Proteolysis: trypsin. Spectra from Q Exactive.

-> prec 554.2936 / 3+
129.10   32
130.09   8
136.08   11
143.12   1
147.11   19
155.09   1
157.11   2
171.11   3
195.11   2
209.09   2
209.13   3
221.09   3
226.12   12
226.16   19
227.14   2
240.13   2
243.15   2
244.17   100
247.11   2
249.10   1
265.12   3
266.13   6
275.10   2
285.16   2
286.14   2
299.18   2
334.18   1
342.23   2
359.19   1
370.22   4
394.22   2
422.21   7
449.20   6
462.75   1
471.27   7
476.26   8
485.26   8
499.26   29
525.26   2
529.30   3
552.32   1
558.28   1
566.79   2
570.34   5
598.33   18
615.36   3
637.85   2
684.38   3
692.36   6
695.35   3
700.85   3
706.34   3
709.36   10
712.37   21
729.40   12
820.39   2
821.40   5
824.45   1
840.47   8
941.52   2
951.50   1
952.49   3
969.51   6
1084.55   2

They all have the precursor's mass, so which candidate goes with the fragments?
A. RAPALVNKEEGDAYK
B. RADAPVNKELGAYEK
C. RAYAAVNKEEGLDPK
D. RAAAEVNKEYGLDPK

(D)
The matched b and y ions number 1 for A, 1 for B, 6 for C and 16 for D.

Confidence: very high, 99%
Fragment assignments: 129.10 -> y1-H2O, 130.09 -> y1-NH3, 136.08 -> imm. Y, 143.12 -> int(GL-CO), 147.11 -> y1, 171.11 -> int(GL), 221.09 -> int(YG), 226.16 -> y2-H2O, 227.14 -> y2-NH3, 243.15 -> int(NK), 244.17 -> y2, 286.14 -> int(GLD), 299.18 -> b3, 334.18 -> int(YGL), 342.23 -> a4, 359.19 -> y3, 370.22 -> b4, 449.20 -> int(YGLD), 471.27 -> a5, 476.26 -> b9-H2O^2+, 485.26 -> b9^2+, 499.26 -> b5, 529.30 -> y5, 558.28 -> b10-NH3^2+, 566.79 -> b10^2+, 570.34 -> a6, 598.33 -> b6, 684.38 -> a7, 692.36 -> y6, 695.35 -> b7-NH3, 700.85 -> b13-NH3^2+, 709.36 -> b13^2+, 712.37 -> b7, 821.40 -> y7, 840.47 -> b8, 941.52 -> a9, 951.50 -> b9-H2O, 952.49 -> b9-NH3, 969.51 -> b9